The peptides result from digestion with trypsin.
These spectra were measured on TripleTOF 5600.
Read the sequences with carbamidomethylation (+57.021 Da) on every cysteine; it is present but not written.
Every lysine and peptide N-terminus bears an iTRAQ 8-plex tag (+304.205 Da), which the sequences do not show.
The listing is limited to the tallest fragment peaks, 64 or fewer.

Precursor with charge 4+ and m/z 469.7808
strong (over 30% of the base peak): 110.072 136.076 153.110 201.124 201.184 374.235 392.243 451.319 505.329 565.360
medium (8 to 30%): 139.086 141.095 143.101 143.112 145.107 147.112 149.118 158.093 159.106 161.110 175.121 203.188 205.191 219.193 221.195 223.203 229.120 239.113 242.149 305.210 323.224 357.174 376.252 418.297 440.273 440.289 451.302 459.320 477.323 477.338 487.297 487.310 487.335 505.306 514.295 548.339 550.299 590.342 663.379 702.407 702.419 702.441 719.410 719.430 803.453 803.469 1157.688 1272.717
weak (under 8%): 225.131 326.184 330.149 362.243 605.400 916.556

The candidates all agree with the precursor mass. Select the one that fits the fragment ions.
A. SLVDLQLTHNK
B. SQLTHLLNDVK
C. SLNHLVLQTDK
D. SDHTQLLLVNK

SLVDLQLTHNK (A).

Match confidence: almost certain
Labelled peaks: 451.32 (y1+), 565.36 (y2+), 702.42 (y3+), 803.47 (y4+), 916.56 (y5+), 1157.69 (y7+), 1272.72 (y8+), 392.24 (b1+), 505.33 (b2+), 719.43 (b4+), 548.34 (y2-NH3+), 514.30 (y6-NH3++), 487.31 (b2-H2O+), 477.34 (a2+), 110.07 (immonium H), 305.21 (tag ion)